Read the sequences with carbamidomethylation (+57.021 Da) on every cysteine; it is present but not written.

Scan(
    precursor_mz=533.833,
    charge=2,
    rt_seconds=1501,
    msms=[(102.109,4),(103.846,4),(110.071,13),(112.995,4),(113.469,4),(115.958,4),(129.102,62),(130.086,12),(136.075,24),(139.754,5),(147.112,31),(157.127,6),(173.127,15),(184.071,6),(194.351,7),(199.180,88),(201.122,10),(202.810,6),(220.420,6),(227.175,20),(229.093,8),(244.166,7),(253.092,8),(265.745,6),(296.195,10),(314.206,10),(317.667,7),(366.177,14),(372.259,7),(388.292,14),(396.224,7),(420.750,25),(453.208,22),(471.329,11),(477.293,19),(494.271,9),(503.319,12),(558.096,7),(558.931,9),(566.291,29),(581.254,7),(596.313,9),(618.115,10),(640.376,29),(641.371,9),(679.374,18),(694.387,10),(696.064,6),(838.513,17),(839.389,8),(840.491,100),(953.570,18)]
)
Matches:
1) IISIHDIKK (prob. 0.99)
Chemical formula: C49H87N13O13
Calculated mass: 1065.6546 Da
Explained intensity: 69%
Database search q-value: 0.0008
Order not fixed by the main ion series: I7-K8
Assignments: immonium H 110.071; y1-H2O+ 129.102; y1-NH3+ 130.086; y1+ 147.112; int(IS-CO) 173.127; a2+ 199.180; int(IS) 201.122; b2+ 227.175; int(HD) 253.092; b3-H2O+ 296.195; b3+ 314.206; int(IHD) 366.177; y3+ 388.292; y7++ 420.750; int(SIHD) 453.208; y8++ 477.293; int(HDIK) 494.271; y4+ 503.319; y5+ 640.376; b6+ 679.374; y7+ 840.491; y8+ 953.570

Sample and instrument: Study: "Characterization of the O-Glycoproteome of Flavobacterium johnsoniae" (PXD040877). The origin of the sample is Flavobacterium johnsoniae UW101. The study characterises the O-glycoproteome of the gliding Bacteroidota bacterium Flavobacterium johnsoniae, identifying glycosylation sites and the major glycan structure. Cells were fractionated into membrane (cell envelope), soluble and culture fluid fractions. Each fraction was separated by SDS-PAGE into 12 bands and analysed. Peptides were generated by digestion with trypsin. The instrument was Orbitrap Fusion Lumos.